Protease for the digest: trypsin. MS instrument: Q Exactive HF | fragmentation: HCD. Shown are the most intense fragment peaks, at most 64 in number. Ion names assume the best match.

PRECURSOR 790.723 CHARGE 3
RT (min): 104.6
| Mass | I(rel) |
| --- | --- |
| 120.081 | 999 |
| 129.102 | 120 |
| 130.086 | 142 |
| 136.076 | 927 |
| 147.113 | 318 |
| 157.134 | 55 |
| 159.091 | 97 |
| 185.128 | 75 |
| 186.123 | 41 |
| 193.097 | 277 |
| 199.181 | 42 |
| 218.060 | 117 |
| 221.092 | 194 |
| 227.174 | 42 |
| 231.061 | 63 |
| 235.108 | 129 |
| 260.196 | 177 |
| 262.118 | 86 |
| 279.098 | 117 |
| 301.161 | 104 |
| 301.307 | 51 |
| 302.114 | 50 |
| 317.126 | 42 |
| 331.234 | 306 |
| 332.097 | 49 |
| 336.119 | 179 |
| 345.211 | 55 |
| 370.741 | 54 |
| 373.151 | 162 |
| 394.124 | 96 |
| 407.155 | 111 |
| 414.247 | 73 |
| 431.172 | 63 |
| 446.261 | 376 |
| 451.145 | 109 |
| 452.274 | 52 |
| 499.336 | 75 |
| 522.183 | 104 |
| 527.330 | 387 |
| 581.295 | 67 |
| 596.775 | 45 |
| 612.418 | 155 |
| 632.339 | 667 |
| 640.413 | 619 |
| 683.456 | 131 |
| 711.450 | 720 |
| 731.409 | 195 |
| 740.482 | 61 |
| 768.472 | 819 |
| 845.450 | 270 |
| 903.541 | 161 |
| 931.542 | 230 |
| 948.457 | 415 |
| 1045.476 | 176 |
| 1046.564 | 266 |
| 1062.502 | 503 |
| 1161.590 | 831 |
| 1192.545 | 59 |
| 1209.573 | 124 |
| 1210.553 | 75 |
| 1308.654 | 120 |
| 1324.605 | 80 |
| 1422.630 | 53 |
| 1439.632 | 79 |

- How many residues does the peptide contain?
  Length: 21 residues.

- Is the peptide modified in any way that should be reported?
  None to report.

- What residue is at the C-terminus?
  Lysine (K)

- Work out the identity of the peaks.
  y1	147.113
y2	260.196
y3	331.234
y4	446.261
y5	632.339
y6	731.409
y7	845.450
y8	948.457
y9	1062.502
y10	1209.573
y11	1324.605
y12	1439.632
b3	301.161
b4	414.247
b5	527.330
b6	640.413
b7	711.450
b8	768.472
b9	931.542
b10	1046.564
b11	1161.590
b11(2+)	581.295
b12	1308.654
y1-H2O	129.102
y1-NH3	130.086
y9-NH3	1045.476
y10-NH3	1192.545
y10-NH3(2+)	596.775
a5	499.336
a6	612.418
a7	683.456
a8	740.482
a9	903.541
LA-CO internal	157.134
LA internal	185.128
GY-CO internal	193.097
LL-CO internal	199.181
NC internal	218.060
GY internal	221.092
LL internal	227.174
DD internal	231.061
FN internal	262.118
YD internal	279.098
WD internal	302.114
CNV internal	317.126
GYD internal	336.119
WDA internal	373.151
YDD internal	394.124
AGYD internal	407.155
NCNV internal	431.172
GYDD internal	451.145
Imm-F	120.081
Imm-Y	136.076
Imm-W	159.091

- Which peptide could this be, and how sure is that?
  SGRLLLAGYDDFNCNVWDALK - 0.99

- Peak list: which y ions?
  y1, y2, y3, y4, y5, y6, y7, y8, y9, y10, y11 and y12.